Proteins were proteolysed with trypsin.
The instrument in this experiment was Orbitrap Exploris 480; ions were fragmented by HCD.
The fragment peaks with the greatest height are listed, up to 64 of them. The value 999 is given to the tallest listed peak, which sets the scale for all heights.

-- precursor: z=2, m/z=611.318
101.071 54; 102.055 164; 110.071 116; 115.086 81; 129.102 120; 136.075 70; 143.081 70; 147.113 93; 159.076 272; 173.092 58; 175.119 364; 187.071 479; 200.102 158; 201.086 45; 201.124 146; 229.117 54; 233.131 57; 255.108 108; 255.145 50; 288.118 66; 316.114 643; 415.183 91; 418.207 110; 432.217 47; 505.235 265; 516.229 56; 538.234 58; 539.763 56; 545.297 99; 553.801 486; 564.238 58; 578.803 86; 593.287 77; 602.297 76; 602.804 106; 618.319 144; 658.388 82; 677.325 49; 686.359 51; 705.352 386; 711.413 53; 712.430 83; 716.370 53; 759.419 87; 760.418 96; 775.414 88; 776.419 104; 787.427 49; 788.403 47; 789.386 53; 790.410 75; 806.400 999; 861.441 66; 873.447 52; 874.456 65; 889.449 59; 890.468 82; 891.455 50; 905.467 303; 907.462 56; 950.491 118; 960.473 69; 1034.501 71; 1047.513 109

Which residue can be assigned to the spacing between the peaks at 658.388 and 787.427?
Measured gap 129.039 versus residue mass 129.043: a match to glutamate (E).

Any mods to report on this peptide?
No, nothing to report.

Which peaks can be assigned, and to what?
  102.055 imm E
  136.075 imm Y
  175.119 y1+
  255.108 b2-NH3+
  432.217 y4+
  545.297 y5+
  553.801 y9++
  564.238 b4+
  602.297 parent-H2O++
  602.804 parent-NH3++
  658.388 y6+
  677.325 b5+
  787.427 y7+
  790.410 b6+
  861.441 b7+
  950.491 y8+
  1047.513 b9+

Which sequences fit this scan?
DRYEIIAGER [99%]
Further peaks fit a co-eluting peptide: DAEVTSLSGGER [z=2] - b2+ 187.071, b3+ 316.114, b4+ 415.183, y5+ 505.235, b5+ 516.229, y6+ 618.319, y7+ 705.352, y8+ 806.400, y9+ 905.467